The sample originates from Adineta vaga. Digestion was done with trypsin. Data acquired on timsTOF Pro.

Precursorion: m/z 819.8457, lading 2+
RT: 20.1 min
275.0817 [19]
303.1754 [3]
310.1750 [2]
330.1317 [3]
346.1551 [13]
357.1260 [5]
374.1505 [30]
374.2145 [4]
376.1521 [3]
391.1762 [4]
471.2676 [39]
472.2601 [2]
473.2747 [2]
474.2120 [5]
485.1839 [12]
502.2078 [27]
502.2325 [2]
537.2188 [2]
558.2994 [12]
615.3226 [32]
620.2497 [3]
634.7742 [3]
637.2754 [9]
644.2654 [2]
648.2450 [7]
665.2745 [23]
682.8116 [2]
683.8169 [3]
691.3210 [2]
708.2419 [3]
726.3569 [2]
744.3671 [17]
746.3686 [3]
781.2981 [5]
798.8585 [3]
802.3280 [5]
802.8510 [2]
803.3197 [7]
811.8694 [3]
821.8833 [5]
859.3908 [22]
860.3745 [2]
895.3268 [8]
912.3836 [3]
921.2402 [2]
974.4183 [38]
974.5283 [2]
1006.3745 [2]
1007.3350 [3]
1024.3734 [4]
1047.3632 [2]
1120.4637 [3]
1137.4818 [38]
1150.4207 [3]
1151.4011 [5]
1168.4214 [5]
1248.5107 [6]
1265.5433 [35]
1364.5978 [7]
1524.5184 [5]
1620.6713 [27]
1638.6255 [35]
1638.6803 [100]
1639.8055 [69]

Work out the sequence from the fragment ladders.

Precursor m/z = 819.8457, charge = 2+, neutral mass = 1637.677 Da.

The y ions, taken from the C-terminus, build up from water plus a proton (19.018):
y2 303.1754: +284.1576 = a gap that may be Q + R (this step gives no order)
y3 374.2145: +71.0391 = A
y4 471.2676: +97.0531 = P
y5 558.2994: +87.0318 = S
y6 615.3226: +57.0232 = G
y7 744.3671: +129.0445 = E
y8 859.3908: +115.0237 = D
y9 974.4183: +115.0275 = D
y10 1137.4818: +163.0635 = Y
y11 1265.5433: +128.0615 = Q
y12 1364.5978: +99.0545 = V
Interval from the last y ion to the full peptide (MH+): 274.09 = a gap that may be C(+57.02) + N (this step gives no order)

Starting from a proton (1.007), the b series reads from the N-terminus:
b2 275.0817: +274.0744 = a gap that may be C(+57.02) + N (this step gives no order)
b3 374.1505: +99.0688 = V
b4 502.2078: +128.0573 = Q
b5 665.2745: +163.0667 = Y
b7 895.3268: +230.0523 = tentatively D + D
b8 1024.3734: +129.0466 = E
b10 1168.4214: +144.0480 = a gap that may be G + S (this step gives no order)

The steps fix [gap 274.0744]VQYDDEGSPA[gap 284.1576], where a mass stands for residues that they leave open.

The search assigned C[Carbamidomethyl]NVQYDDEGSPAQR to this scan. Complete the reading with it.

C[Carbamidomethyl]N accounts for the 274.0744 gap (calc. 274.074).
QR accounts for the 284.1576 gap (calc. 284.160).
Its calculated mass is 1637.674 Da, and the precursor gives 1637.677.

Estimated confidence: 0.99
Marked peaks: 303.18 (y2), 374.21 (y3), 471.27 (y4), 558.30 (y5), 615.32 (y6), 744.37 (y7), 859.39 (y8), 974.42 (y9), 1137.48 (y10), 1265.54 (y11), 1364.60 (y12), 682.81 (y12^2), 275.08 (b2), 374.15 (b3), 502.21 (b4), 665.27 (b5), 895.33 (b7), 1024.37 (b8), 1168.42 (b10), 726.36 (y7-H2O), 1120.46 (y10-NH3), 1248.51 (y11-NH3), 357.13 (b3-NH3), 485.18 (b4-NH3), 648.25 (b5-NH3), 1007.34 (b8-NH3), 1150.42 (b10-H2O), 1151.40 (b10-NH3), 346.16 (a3), 474.21 (a4), 637.28 (a5), 1638.68 (prec)